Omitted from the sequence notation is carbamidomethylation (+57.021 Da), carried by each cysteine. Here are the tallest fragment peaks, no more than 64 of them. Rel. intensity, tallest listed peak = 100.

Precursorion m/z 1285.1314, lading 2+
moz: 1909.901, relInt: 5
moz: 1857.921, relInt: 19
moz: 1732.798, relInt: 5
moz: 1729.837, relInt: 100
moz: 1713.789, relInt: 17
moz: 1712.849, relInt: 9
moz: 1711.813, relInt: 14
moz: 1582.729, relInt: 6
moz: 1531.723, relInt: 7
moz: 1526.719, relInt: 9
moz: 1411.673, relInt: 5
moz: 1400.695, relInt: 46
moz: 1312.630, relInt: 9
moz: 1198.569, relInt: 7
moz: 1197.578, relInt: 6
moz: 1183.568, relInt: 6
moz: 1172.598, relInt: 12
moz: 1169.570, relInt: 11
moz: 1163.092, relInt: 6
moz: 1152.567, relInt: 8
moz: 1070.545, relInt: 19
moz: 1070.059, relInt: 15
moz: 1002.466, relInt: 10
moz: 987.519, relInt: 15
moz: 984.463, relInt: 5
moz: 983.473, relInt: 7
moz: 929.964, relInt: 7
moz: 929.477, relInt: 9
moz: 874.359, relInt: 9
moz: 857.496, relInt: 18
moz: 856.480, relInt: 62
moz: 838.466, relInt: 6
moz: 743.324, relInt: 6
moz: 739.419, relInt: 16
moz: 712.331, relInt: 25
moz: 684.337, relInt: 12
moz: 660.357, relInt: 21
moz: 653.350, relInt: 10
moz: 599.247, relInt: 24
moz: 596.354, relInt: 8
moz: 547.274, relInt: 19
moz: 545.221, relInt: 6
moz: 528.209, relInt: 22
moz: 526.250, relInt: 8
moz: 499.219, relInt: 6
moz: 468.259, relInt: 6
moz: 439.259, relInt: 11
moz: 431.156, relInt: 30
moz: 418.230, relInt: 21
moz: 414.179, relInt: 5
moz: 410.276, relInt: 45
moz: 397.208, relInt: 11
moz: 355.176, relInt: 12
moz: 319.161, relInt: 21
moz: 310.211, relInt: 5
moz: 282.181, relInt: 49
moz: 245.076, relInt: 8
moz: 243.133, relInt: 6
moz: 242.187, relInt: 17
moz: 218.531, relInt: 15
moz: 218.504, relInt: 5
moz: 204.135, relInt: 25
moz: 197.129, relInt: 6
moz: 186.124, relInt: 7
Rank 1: DEWPALKPTMPMGQMPVLEVDGK (prob. 99%)
Mods: none; Precursor mass error: +2.2 ppm; Intensity explained: 79%; Bonds covered: 16 of 22; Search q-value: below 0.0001; Protein's organism: Drosophila melanogaster; Residues whose order the peaks leave open: D1-E2, P8-T9, P11-M12, G13-Q14, P16-V17, G22-K23
Annotation: y2-H2O 186.12, int PV 197.13, y2 204.14, int LK 242.19, int LE 243.13, b2 245.08, int PAL 282.18, int PVL 310.21, y3 319.16, int WPA 355.18, int PALK 410.28, int PMGQ 414.18, y4 418.23, b3 431.16, int PVLE 439.26, int WPAL 468.26, b4 528.21, int PMGQM 545.22, y5 547.27, b5 599.25, int PVLEVD 653.35, y6 660.36, a6 684.34, b6 712.33, y8-H2O 838.47, y8 856.48, y17^2 929.48, y9 987.52, y20^2 1070.06, y21^2 1163.09, b10 1169.57, y11 1172.60, b21^2 1183.57, y13 1400.70, y14 1531.72, b14 1582.73, y16-H2O 1711.81, b15 1713.79, y16 1729.84, y17 1857.92, b17 1909.90

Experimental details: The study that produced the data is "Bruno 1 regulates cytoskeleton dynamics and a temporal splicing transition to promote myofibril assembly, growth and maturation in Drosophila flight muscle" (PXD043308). The sample is from Drosophila melanogaster. Recorded for this sample: material: flight muscle. Enzymatic digestion was performed using trypsin. The spectra come from Q Exactive HF, and fragmentation was by HCD.